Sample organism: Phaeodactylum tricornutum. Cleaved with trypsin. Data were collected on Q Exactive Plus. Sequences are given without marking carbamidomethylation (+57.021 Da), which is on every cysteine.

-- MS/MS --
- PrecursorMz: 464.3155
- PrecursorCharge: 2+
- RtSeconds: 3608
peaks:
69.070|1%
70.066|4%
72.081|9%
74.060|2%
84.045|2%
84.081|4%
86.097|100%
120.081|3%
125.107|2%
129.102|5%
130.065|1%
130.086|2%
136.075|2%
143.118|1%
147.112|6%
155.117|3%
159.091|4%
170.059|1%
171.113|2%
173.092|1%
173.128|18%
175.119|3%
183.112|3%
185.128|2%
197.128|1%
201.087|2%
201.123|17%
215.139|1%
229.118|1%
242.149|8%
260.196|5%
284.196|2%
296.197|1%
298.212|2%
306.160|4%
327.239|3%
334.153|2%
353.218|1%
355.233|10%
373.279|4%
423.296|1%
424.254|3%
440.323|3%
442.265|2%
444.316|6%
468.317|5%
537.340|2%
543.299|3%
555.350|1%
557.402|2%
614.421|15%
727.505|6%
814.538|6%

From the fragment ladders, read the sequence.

A neutral mass of 926.616 Da follows from the precursor at m/z 464.3155 with charge 2+.

Stepping through the y ions from the C-terminus, beginning from water plus a proton (19.018):
y1 147.112: +128.094 = K
y2 260.196: +113.084 = L/I
y3 373.279: +113.083 = L/I
y4 444.316: +71.037 = A
y5 557.402: +113.086 = L/I
y6 614.421: +57.019 = G
y7 727.505: +113.084 = L/I
y8 814.538: +87.033 = S
Taking the last y ion from MH+ leaves 113.09 = L/I

The b ions, taken from the N-terminus, build up from a proton (1.007):
b2 201.123: +200.116 = possibly L/I + S, or T + V
b? 555.350: +354.227 = a gap of unknown composition
Subtract the last b ion from the whole peptide (MH+, less water): 354.26 = a gap of unknown composition

Result: LSLGIALLK, 926.616 Da (calculated). Caveat: nothing in these steps tells L from I.

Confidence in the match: near certain, 99%
Fragment assignments:
mz,ion
147.112,y1
260.196,y2
373.279,y3
444.316,y4
557.402,y5
614.421,y6
727.505,y7
814.538,y8
201.123,b2
555.350,b6
129.102,y1-18
130.086,y1-17
183.112,b2-18
296.197,b3-18
353.218,b4-18
537.340,b6-18
173.128,a2
143.118,internal LG-28
171.113,internal LG
185.128,internal IA
242.149,internal GIA
284.196,internal LGI
298.212,internal IAL
355.233,internal LGIA
84.081,K-17 immonium
86.097,L/I immonium